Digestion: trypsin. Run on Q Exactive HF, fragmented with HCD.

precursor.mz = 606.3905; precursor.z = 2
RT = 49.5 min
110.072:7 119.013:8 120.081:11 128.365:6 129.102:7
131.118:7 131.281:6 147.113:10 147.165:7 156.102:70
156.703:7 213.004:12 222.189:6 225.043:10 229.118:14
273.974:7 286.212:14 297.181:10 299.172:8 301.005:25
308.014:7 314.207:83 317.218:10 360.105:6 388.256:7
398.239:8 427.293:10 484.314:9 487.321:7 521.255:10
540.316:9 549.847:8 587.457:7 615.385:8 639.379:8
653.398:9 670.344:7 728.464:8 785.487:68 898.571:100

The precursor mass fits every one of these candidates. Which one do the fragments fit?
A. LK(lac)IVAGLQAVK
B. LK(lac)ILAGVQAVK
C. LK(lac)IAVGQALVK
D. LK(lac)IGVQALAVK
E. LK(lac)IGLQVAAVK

E, LK(lac)IGLQVAAVK. The counts of b and y ions that match are 8 for A, 7 for B, 7 for C, 9 for D and 12 for E.

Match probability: 0.90
Fragment assignments:
129.10: y1-H2O
147.11: y1
286.21: a2
297.18: b2-NH3
299.17: GLQ internal
314.21: b2
317.22: y3
388.26: y4
398.24: GLQV internal
427.29: b3
484.31: b4
487.32: y5
549.85: y10++
615.39: y6
728.46: y7
785.49: y8
898.57: y9